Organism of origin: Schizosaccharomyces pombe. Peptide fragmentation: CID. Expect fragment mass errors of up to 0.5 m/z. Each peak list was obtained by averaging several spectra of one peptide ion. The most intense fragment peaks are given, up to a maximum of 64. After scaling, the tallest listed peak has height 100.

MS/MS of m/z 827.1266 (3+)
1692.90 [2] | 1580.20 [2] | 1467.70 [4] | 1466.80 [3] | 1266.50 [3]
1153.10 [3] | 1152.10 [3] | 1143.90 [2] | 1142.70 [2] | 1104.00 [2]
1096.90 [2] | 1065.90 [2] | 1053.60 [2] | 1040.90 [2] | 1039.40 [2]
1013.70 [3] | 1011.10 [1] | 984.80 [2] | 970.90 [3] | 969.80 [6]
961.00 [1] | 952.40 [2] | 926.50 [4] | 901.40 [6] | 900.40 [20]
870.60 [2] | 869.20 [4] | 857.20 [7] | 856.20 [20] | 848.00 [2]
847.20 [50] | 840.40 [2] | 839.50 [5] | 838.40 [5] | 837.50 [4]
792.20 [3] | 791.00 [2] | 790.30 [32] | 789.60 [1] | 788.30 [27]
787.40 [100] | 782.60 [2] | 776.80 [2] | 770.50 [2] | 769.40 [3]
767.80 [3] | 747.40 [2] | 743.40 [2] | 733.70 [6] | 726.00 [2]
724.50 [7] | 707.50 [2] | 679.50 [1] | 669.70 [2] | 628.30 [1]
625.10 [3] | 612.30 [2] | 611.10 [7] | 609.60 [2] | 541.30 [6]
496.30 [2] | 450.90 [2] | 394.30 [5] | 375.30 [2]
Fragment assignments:
787.40,y7
394.30,y7^2+
900.40,y8 +L
869.20,y16^2+
926.50,y17^2+ +D
541.30,b5
628.30,b6 +S
743.40,b7 +D
1466.80,b14
790.30,b15^2+ +I
1692.90,b16 +L
847.20,b16^2+
769.40,y7-H2O
838.40,b8-H2O
770.50,y7-H2O iso1
788.30,y7 iso1
901.40,y8 iso1
First choice: SLINLSDIPLSIAEILPADESLR
Reliability: high
PTMs: none; Explained intensity: 66%; Bond coverage: 6 of 22; Order not shown by the fragments: S1-L5, I8-E14, P17-R23